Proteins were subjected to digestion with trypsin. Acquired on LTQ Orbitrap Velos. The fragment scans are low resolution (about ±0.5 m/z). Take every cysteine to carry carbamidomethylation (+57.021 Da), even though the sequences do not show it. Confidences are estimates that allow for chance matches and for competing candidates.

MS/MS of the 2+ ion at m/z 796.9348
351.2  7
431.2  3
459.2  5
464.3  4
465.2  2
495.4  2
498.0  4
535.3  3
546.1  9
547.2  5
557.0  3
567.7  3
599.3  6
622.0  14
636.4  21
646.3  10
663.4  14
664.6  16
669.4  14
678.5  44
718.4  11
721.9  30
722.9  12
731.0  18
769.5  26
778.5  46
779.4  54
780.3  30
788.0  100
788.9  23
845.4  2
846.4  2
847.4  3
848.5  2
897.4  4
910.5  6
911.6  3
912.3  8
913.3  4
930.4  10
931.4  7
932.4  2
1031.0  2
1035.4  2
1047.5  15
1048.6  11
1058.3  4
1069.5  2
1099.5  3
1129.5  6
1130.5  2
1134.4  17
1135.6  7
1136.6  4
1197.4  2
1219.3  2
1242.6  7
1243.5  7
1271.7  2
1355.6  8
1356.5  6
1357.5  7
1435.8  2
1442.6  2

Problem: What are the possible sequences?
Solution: SAYHSHK[Label:2H(4)]DQALLSK[Label:2H(4)]
Certainty: firm
Next best: none close

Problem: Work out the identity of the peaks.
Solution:
351.2,y3
431.2,a4
459.2,b4
464.3,y4
535.3,y5
546.1,b5
622.0,b11^2
636.4,y11^2
646.3,y6-NH3
663.4,y6
669.4,b12-H2O^2
678.5,b12^2
718.4,y12^2
721.9,b13^2
778.5,y7
788.0,prec-H2O^2
910.5,y8
911.6,y8 isotope
912.3,b8-H2O
930.4,b8
931.4,b8 isotope
1047.5,y9
1048.6,y9 isotope
1058.3,b9
1129.5,b10
1130.5,b10 isotope
1134.4,y10
1135.6,y10 isotope
1242.6,b11
1271.7,y11
1355.6,b12
1356.5,b12 isotope
1442.6,b13

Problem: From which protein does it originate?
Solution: E3 ubiquitin-protein ligase UBR4 (UBR4, Q5T4S7), residues 2537 to 2550.

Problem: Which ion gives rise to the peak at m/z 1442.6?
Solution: The signal at m/z 1442.6 is annotated b13: the first 13 residues (SAYHSHKDQALLS), charge 1+.